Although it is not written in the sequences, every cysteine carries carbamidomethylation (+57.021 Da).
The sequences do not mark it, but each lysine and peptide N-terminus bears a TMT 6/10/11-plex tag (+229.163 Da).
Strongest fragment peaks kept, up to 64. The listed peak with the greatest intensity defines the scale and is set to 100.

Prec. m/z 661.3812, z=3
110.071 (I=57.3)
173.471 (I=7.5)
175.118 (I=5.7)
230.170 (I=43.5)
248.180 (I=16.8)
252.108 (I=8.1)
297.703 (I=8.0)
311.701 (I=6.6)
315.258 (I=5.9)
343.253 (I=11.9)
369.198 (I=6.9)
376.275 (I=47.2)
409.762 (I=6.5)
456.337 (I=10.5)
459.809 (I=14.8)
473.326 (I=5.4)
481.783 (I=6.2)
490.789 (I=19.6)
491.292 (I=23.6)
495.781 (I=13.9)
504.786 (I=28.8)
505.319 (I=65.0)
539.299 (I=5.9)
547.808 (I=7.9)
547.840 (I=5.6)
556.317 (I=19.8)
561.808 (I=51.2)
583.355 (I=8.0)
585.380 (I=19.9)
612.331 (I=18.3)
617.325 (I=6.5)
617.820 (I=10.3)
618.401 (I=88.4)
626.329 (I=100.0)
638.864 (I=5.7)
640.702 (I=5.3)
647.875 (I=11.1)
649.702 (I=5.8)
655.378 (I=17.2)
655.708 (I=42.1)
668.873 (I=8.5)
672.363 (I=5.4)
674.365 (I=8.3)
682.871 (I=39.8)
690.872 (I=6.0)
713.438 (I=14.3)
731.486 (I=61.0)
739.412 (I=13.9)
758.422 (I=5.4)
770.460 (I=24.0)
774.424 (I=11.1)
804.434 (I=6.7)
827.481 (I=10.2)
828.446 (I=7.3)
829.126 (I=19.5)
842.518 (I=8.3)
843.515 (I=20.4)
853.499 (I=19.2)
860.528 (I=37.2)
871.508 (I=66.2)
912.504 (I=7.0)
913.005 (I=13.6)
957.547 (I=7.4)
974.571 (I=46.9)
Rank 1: IIEQGTHNELLEK
Match probability: 99%
Mods: only the fixed ones; Calculated mass: 1981.1250 Da; Bond coverage: 12 of 12; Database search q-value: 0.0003; Protein match: Mating factor A secretion protein STE6-like protein (CTHT_0025690, G0S617); Protein positions: 661-673; Residues whose order the peaks leave open: none
Assigned peaks: 110.071 -> Imm-H; 230.170 -> tag ion; 252.108 -> internal-HN; 315.258 -> a1+; 343.253 -> b1+; 376.275 -> y1+; 456.337 -> b2+; 495.781 -> b7-H2O++; 504.786 -> b7++; 505.319 -> y2+; 547.808 -> y7-NH3++; 556.317 -> y7++; 561.808 -> b8++; 585.380 -> b3+; 617.325 -> b9-H2O++; 617.820 -> b9-NH3++; 618.401 -> y3+; 626.329 -> b9++; 655.378 -> precursor-H2O+++; 655.708 -> precursor-NH3+++; 682.871 -> b10++; 690.872 -> y10-NH3++; 713.438 -> b4+; 731.486 -> y4+; 739.412 -> b11++; 770.460 -> b5+; 842.518 -> y5-H2O+; 843.515 -> a6+; 853.499 -> b6-H2O+; 860.528 -> y5+; 871.508 -> b6+; 957.547 -> y6-NH3+; 974.571 -> y6+

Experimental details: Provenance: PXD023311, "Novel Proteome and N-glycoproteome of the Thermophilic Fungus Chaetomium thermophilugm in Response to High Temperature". The specimen is from Thermochaetoides thermophila. The sample: strain: CGMCC 3.17990; material: mycelium; medium: CCM medium; time: 3 days growth; temperature: 30, 50 and 55 °C mixed in one TMT set; fraction: 12. The protein sample was treated with trypsin for digestion. Spectra from Q Exactive Plus, fragmentation method HCD.